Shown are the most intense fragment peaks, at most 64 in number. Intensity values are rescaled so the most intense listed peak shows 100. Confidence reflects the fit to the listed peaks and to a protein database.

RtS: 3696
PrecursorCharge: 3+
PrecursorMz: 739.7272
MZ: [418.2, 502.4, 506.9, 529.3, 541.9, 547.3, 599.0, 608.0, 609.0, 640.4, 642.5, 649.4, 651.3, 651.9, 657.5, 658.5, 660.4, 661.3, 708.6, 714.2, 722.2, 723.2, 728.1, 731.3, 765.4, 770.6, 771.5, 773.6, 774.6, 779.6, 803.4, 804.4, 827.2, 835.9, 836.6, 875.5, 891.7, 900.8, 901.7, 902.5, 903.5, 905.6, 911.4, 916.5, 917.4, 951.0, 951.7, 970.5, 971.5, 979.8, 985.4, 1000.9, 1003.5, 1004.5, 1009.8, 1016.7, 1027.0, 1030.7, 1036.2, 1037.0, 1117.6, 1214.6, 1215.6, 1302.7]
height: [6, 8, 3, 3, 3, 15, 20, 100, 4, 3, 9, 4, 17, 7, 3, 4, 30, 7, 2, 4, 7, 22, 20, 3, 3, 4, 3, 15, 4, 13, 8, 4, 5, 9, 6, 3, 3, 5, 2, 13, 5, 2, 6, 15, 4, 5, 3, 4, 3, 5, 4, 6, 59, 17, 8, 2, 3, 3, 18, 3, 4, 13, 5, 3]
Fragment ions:
ion	m/z
y4	418.2
y5	547.3
y6	660.4
y7	773.6
y8	902.5
y9	1030.7
y10	1117.6
y11	1214.6
y11++	608.0
y12++	651.3
y16++	911.4
b7	803.4
b8	916.5
b9	1003.5
b9++	502.4
b12++	658.5
b13++	723.2
b14++	779.6
b15++	835.9
b17++	951.0
y5-H2O	529.3
y11-H2O++	599.0
y12-H2O++ or y6-H2O	642.5
b19++ or y19-H2O++	1036.2
y6 13C	661.3
y7 13C	774.6
b7 13C	804.4
y8 13C	903.5
b8 13C	917.4
b9 13C	1004.5
y11 13C	1215.6
Leading candidate: KAPVYDELSPSQELLETGIK, 99%
Modified residues: none
Formula: C99H161N23O34
Precursor mass error: +1.0 ppm
Matched intensity: 76%
Measured neutral mass: 2216.160 Da
Residues the ladder does not order: K1-V4, Y5-E7, G18-K20

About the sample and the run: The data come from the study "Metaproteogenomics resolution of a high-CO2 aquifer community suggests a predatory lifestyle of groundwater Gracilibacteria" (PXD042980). Filter protein extraction (SDS, sonication, TCA precipitation), SDS-PAGE with ten gel slices per lane, in-gel trypsin digestion; C18 nanoLC (82 min gradient) on LTQ Orbitrap Elite, CID top 20 DDA. The protease here was trypsin. The peptide ions were fragmented by CID; the mass spectrometer was LTQ Orbitrap Elite. Fragments were measured at unit resolution, so match them within 0.5 m/z.